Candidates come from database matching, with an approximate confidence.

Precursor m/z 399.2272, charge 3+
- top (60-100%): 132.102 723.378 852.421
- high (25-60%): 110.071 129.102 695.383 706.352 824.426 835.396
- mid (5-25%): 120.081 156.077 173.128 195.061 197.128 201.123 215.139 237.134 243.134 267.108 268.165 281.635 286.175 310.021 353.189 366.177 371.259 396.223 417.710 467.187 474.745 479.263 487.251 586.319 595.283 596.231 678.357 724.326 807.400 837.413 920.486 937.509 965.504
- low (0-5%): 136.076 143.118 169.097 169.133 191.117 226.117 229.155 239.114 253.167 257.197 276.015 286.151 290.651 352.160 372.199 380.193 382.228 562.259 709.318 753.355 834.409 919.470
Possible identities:
1. KKDDVHEIVL | 99%
Error: -0.9 ppm
Cleavages seen: 7 of 9
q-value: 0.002
Observed mass: 1194.660 Da
Labelled peaks: 132.102 y1, 257.197 b2, 129.102 b2^2+, 487.251 b4, 586.319 b5, 723.378 b6, 852.421 b7, 965.504 b8, 706.352 b6-NH3, 353.189 b6-H2O^2+, 834.409 b7-H2O, 835.396 b7-NH3, 417.710 b7-H2O^2+, 474.745 b8-NH3^2+, 695.383 a6, 824.426 a7, 937.509 a8, 215.139 internal-EI-CO, 237.134 internal-VH, 239.114 internal-HE-CO, 243.134 internal-EI, 267.108 internal-HE, 352.160 internal-DVH, 366.177 internal-VHE, 380.193 internal-HEI, 467.187 internal-DDVH, 479.263 internal-VHEI, 110.071 imm H

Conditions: Organism of origin: Caenorhabditis elegans. Meiotic nuclei isolated from young adults; anti-HA immunoprecipitation of SYP-4::HA, SDS-PAGE, in-gel trypsin or chymotrypsin digestion; nanoLC C18 (HSS T3) coupled to Orbitrap Fusion Lumos, positive mode, data-dependent MS/MS; Mascot search with phospho (STY). Recorded for this sample: strain: syp-4::ha(ie29); gfp::cosa-1(meIs8); genotype: HA-tagged SYP-4, GFP-tagged COSA-1; material: meiotic nuclei from germline; time: young adult (48 hours after L1); medium: peptone-enriched nematode growth medium with E. coli OP50; treatment: bait: anti-HA antibody (SYP-4::HA); extract: anti-HA immunoprecipitation, in-gel digestion. Digest: chymotrypsin.